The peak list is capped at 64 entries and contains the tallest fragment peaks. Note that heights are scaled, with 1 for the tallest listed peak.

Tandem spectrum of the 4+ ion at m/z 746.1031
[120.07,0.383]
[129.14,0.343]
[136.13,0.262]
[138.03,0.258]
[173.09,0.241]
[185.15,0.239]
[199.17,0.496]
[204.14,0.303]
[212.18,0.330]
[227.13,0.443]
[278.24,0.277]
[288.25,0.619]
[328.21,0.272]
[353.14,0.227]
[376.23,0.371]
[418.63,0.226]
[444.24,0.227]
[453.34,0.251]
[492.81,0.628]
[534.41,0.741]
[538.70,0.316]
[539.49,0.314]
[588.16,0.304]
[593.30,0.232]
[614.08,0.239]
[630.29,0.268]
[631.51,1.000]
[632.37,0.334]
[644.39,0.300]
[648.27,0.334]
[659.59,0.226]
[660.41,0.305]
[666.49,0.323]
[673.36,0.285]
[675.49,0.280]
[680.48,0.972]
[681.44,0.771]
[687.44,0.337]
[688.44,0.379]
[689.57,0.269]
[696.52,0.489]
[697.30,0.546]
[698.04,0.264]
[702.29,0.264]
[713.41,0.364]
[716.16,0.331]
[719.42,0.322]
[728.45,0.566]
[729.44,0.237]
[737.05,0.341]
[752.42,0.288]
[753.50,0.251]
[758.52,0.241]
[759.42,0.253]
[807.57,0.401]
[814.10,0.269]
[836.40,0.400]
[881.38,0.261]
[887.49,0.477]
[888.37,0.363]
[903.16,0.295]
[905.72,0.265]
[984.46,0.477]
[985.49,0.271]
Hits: no confident match
Precursor neutral mass: 2980.383 Da

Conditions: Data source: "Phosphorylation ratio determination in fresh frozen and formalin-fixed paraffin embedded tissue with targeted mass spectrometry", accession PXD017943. Biological source: Homo sapiens. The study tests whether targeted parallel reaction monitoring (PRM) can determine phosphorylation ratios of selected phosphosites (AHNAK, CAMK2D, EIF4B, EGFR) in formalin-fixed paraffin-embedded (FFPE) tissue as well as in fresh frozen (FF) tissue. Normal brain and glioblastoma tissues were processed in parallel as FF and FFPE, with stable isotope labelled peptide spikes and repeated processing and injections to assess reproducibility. The sample: material: fresh frozen brain tissue; clinical group: normal brain. Spectra from Orbitrap Fusion Lumos. MS2 resolution: low (0.5 m/z tolerance).